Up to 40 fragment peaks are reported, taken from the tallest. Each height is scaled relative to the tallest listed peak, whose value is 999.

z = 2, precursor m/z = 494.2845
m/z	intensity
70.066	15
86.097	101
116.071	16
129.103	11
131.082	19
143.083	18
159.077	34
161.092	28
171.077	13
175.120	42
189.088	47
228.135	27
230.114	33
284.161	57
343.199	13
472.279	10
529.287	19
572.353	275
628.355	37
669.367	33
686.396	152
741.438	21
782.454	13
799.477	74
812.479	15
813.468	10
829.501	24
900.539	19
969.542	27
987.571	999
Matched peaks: imm(P) (70.066), imm(L/I) (86.097), a2 (161.092), b2-18 (171.077), y1 (175.120), b2 (189.088), b3-18 (284.161), y5 (572.353), y6-17 (669.367), y6 (686.396), y7-17 (782.454), y7 (799.477)
Proposed sequence: STLNPTAKR
Confidence: 0.99
Error: +3.6 ppm | Matched intensity: 39% | Backbone bonds with an ion: 4 of 8 | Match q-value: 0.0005 | Protein match: Glutaminyl-peptide cyclotransferase (QPCT, Q16769) | Species: Homo sapiens | Order not shown by the fragments: S1-T2, P5-K8

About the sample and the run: The specimen is from Homo sapiens. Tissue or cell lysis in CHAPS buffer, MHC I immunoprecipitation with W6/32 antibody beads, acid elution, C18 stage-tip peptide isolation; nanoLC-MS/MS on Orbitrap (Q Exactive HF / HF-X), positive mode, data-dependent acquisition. Conditions of this sample: extract: MHC class I immunoprecipitated peptides. Enzyme field: none; sample not digested.